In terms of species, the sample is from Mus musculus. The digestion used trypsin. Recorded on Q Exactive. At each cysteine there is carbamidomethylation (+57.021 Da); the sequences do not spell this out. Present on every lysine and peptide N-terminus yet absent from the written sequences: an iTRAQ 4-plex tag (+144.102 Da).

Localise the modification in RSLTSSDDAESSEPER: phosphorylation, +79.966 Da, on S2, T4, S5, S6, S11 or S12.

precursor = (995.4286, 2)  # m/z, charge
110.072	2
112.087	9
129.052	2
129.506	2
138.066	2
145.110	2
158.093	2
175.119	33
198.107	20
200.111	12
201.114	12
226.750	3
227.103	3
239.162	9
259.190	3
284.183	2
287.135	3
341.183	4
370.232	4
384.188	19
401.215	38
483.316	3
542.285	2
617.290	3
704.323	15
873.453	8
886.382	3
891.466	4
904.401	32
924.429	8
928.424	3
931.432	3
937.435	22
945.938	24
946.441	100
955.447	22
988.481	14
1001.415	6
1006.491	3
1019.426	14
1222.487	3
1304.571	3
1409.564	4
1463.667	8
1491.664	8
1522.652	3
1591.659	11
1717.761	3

The modification must be on S2, not on T4, to fit y13 at 1409.564 and y14 at 1522.652. Ion(s) y13 at 1409.564 and y14 at 1522.652: match for S2, no match for S5. Ion(s) y13 at 1409.564 and y14 at 1522.652: match for S2, no match for S6. Modification site S2, peptide RS[+79.9663]LTSSDDAESSEPER.

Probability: 0.98
Peak annotations: 112.087 (imm R-NH3), 145.110 (whole tag), 158.093 (y1-NH3), 175.119 (y1), 227.103 (int(EP)), 287.135 (y2-NH3), 370.232 (b2-H3PO4), 384.188 (y3-NH3), 401.215 (y3), 483.316 (b3-H3PO4), 617.290 (y5), 704.323 (y6), 873.453 (b7-H3PO4), 904.401 (y8), 946.441 (p-H3PO4^2+), 988.481 (b8-H3PO4), 1001.415 (y9-H2O), 1019.426 (y9), 1409.564 (y13), 1491.664 (b13-H3PO4), 1522.652 (y14), 1717.761 (b15-H3PO4)